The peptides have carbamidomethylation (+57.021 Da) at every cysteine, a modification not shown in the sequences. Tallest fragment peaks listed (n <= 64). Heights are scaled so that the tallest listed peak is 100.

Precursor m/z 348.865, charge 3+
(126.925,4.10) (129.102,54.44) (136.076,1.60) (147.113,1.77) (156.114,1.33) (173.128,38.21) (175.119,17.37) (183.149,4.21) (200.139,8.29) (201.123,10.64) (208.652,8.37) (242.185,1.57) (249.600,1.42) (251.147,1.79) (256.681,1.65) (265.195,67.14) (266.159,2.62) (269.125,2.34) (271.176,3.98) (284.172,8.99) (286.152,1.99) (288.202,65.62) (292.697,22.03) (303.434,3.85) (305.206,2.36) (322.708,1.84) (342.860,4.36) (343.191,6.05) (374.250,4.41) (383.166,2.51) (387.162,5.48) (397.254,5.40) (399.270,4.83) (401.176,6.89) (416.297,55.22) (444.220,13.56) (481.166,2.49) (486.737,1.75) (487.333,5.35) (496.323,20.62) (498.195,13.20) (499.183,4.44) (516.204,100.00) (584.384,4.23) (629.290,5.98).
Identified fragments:
  175.119 y1 +R
  288.202 y2 +L
  416.297 y3 +K
  208.652 y3^2+
  265.195 y4^2+ +L
  322.708 y5^2+ +D
  286.152 b2 +ER
  401.176 b3 +D
  516.204 b4 +D
  629.290 b5 +L
  271.176 y2-17
  399.270 y3-17
  200.139 y3-17^2+
  256.681 y4-17^2+
  269.125 b2-17
  383.166 b3-18
  498.195 b4-18
  249.600 b4-18^2+
  342.860 p-18^3+
  343.191 p-17^3+
  242.185 internal LK
  387.162 internal RDD
Top candidate: ERDDLKLR - 99%
Monoisotopic mass: 1043.5724 Da
Matched intensity: 64%
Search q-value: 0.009
Stretches of unproven order: E1-R2

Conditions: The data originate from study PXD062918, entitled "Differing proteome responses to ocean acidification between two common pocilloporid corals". The sample comes from Stylophora pistillata. Conditions of this sample: material: whole body tissue; treatment: seawater pCO2 ~940 ppm; time: 62 days; medium: seawater at 28 C; method: Q Exactive HF, label-free. Proteins were subjected to digestion with trypsin. Peptides were fragmented with HCD.